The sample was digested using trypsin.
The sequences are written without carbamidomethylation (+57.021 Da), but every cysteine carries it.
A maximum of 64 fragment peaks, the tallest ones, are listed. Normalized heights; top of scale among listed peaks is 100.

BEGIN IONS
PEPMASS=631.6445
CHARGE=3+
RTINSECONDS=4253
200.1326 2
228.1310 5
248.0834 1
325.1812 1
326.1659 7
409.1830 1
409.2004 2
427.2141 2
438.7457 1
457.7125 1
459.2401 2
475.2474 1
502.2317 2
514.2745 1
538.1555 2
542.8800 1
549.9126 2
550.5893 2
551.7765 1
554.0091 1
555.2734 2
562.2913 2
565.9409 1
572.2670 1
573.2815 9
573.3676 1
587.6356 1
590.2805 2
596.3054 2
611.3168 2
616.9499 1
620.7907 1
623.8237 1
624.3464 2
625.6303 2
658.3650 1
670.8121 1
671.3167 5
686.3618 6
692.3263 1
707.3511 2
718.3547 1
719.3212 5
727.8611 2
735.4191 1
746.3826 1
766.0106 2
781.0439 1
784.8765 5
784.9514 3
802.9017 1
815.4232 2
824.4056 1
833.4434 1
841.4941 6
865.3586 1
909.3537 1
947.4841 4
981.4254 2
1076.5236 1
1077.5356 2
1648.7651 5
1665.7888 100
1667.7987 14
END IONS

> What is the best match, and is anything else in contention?
NIPDLTYENFLNFHR (firm)

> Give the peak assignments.
b2 (228.1310), b3 (325.1812), int(IPD) (326.1659), int(PDLT) (427.2141), y3 (459.2401), y4-H2O (555.2734), y4 (573.2815), parent-H2O+++ (625.6303), y10++ (670.8121), y5 (686.3618), y11-H2O++ (718.3547), y12++ (784.8765), y13-H2O++ (824.4056), y6 (833.4434), y7 (947.4841), y8 (1076.5236), y13-NH3 (1648.7651), y13 (1665.7888)